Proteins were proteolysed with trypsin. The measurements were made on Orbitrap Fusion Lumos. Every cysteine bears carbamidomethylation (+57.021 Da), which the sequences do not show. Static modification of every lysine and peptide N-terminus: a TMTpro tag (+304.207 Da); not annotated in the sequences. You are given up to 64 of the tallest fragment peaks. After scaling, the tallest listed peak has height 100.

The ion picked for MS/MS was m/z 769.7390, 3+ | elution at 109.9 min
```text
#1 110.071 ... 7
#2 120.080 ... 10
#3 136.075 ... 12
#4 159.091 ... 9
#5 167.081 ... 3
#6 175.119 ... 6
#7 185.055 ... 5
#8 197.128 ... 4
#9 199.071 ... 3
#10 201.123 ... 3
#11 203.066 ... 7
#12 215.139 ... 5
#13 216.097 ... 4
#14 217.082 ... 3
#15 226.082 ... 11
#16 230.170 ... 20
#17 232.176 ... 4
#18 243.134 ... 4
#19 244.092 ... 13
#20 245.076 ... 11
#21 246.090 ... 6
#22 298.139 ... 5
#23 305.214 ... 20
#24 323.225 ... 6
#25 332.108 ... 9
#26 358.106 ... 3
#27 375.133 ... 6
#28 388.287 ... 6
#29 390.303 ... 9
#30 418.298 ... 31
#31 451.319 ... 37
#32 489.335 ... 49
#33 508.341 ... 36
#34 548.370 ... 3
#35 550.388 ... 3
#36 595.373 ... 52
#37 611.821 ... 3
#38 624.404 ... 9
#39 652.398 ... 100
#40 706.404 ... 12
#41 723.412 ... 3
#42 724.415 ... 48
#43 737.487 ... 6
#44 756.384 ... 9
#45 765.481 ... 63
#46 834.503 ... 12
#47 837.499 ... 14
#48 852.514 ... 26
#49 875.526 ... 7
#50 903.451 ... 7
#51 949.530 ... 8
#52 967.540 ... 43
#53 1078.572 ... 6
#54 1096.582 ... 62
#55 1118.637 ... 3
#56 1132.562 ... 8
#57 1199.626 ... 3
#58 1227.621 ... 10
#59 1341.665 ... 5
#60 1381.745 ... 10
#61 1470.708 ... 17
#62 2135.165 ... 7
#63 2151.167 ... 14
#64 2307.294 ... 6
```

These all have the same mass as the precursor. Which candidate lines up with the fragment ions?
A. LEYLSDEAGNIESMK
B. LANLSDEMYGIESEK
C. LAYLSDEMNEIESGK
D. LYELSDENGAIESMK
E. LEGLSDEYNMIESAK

C (LAYLSDEMNEIESGK). b and y ions that find a matching peak: 2 for A, 4 for B, 15 for C, 2 for D and 3 for E.

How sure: very high
Assigned peaks:
451.319  y1
508.341  y2
595.373  y3
724.415  y4
837.499  y5
418.298  b1
489.335  b2
652.398  b3
765.481  b4
852.514  b5
967.540  b6
1096.582  b7
1227.621  b8
1341.665  b9
1470.708  b10
706.404  y4-H2O
834.503  b5-H2O
949.530  b6-H2O
1078.572  b7-H2O
390.303  a1
624.404  a3
737.487  a4
1199.626  a8
185.055  int. SD-H2O
199.071  int. ES-H2O
201.123  int. LS
203.066  int. SD
215.139  int. EI-CO
216.097  int. NE-CO
217.082  int. ES
226.082  int. NE-H2O
243.134  int. EI
244.092  int. NE
245.076  int. DE
246.090  int. MN
332.108  int. SDE
375.133  int. EMN
136.075  immonium Y
305.214  cleaved tag